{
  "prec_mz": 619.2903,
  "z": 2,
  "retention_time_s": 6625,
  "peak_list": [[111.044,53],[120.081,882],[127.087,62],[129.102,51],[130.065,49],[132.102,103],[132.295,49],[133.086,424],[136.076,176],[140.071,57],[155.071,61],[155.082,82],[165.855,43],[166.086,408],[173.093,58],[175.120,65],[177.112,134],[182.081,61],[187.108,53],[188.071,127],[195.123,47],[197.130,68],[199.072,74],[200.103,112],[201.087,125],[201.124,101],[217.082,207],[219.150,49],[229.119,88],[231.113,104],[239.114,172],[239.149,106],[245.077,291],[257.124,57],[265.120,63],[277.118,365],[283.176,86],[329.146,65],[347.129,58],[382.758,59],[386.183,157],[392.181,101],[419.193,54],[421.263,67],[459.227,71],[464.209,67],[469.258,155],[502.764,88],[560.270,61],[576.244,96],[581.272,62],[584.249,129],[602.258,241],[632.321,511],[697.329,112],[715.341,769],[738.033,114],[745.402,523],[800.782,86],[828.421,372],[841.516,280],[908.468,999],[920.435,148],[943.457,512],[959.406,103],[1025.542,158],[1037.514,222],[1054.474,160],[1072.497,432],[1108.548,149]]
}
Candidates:
#1 THFSELLDEF (prob. 0.99)
Chemical formula: C57H80N12O19 | Monoisotopic mass: 1236.5663 Da | Mass error: -0.2 ppm | Matched intensity: 37% | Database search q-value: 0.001 | Protein: Cyclic AMP-responsive element-binding protein 3-like protein 2 (CREB3L2, Q70SY1) | Protein positions: 34-43 | Organism: Homo sapiens | Observed mass: 1236.566 Da
Ion assignments: 166.086 = y1, 239.114 = b2, 386.183 = b3, 602.258 = b5, 715.341 = b6, 828.421 = b7, 943.457 = b8, 1072.497 = b9, 277.118 = y2-H2O, 584.249 = b5-H2O, 697.329 = b6-H2O, 120.081 = F immonium

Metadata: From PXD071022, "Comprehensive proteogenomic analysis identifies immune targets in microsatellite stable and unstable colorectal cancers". Sample: Homo sapiens. Was there a digestion step? No, the peptides were measured without protease treatment. The instrument used was Orbitrap Ascend.